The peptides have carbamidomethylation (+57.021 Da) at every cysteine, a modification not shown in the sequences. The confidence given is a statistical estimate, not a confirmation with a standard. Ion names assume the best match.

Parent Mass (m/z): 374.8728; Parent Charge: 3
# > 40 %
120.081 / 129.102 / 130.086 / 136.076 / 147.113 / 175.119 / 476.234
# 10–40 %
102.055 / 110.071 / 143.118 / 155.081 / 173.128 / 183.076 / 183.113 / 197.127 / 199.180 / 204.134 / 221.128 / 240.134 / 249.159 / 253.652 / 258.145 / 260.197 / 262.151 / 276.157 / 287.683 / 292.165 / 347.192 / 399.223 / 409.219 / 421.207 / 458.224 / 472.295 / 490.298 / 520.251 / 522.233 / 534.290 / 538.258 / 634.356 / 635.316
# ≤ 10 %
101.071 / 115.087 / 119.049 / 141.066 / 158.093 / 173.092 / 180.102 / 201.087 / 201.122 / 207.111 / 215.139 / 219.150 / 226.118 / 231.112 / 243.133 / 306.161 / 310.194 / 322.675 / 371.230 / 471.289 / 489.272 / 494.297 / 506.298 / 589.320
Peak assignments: 147.113 = y1 +K; 276.157 = y2 +E; 347.192 = y3 +A; 476.234 = y4 +E; 589.320 = y5 +I; 292.165 = b2 +YK; 421.207 = b3 +E; 534.290 = b4 +I; 129.102 = y1-H2O; 130.086 = y1-NH3; 258.145 = y2-H2O; 458.224 = y4-H2O; 506.298 = a4; 371.230 = internal KEI; 102.055 = imm E; 136.076 = imm Y
Peptide candidates: {"YKEIIEAEK": "99%"}
Calculated monoisotopic mass: 1121.5968 Da
Precursor mass error: -0.2 ppm
Matched intensity: 45%
Backbone bonds with an ion: 7 of 8
Protein match: Integrin alpha-9 (Itga9, B8JK39)
Protein's organism: Mus musculus

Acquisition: Sampled organism(s): Mus musculus. The sample: genotype: wild type; material: bladder; extract: integral membrane fraction (carbonate-extracted); time: adult. Proteins were cut into peptides with trypsin.